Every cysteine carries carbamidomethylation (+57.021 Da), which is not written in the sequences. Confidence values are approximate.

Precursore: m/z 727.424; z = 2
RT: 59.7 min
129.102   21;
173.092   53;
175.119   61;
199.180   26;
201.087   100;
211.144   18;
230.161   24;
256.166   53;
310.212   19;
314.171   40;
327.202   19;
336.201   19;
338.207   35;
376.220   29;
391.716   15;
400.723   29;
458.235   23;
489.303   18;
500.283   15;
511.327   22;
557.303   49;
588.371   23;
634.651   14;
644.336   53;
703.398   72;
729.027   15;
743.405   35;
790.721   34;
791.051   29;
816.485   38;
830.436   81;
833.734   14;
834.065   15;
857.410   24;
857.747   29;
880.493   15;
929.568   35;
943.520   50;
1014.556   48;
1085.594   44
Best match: GVVIAAISVSGPIDR [confident, 99%]
Calculated mass: 1452.8300 Da | Explained intensity: 39% | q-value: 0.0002 | Order taken from the database: G1-V3, P12-D14
Ion assignments: 175.119: y1, 500.283: y4, 557.303: y5, 644.336: y6, 743.405: y7, 830.436: y8, 943.520: y9, 1014.556: y10, 1085.594: y11, 256.166: b3, 511.327: b6, 129.102: a2

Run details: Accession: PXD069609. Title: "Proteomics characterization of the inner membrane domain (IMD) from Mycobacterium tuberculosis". Organism(s): Mycobacterium tuberculosis TBR27. Recorded for this sample: material: inner membrane domain fraction; medium: Middlebrook 7H9 with OADC. Proteins were subjected to digestion with trypsin. These spectra were measured on Q Exactive.